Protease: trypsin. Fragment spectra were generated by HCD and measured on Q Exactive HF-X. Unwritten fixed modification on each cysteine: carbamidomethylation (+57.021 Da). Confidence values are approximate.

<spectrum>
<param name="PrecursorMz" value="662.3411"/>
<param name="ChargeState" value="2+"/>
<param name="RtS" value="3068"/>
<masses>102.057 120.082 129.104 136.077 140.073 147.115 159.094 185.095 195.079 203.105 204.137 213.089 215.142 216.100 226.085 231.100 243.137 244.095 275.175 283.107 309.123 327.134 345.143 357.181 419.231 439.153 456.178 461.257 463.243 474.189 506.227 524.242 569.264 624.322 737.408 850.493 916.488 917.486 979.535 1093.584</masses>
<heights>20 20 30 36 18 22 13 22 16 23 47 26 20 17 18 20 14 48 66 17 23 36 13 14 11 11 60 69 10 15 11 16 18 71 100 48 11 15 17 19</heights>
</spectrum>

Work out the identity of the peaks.
y6 at 737.408, y5 at 624.322, y4 at 461.257, y3 at 275.175, b4-H2O at 456.178, NE internal at 244.095, y7 at 850.493, y2 at 204.137, imm Y at 136.077, b3-H2O at 327.134, y1-H2O at 129.104, b2-H2O at 213.089, a2 at 203.105, y1 at 147.115, EI-CO internal at 215.142, a1 at 102.057, b2 at 231.100, y9 at 1093.584, NE-H2O internal at 226.085, b5-H2O at 569.264, y8 at 979.535, TN internal at 216.100, b4 at 474.189, NEI internal at 357.181, EI internal at 243.137, b3 at 345.143, imm W at 159.094, LYW internal at 463.243

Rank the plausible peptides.
ETNEILYWAGK - 99%

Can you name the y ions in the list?
y1, y2, y3, y4, y5, y6, y7, y8 and y9.

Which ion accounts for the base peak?
The signal at m/z 737.408 corresponds to y6, namely the last 6 residues (LYWAGK), charge 1+.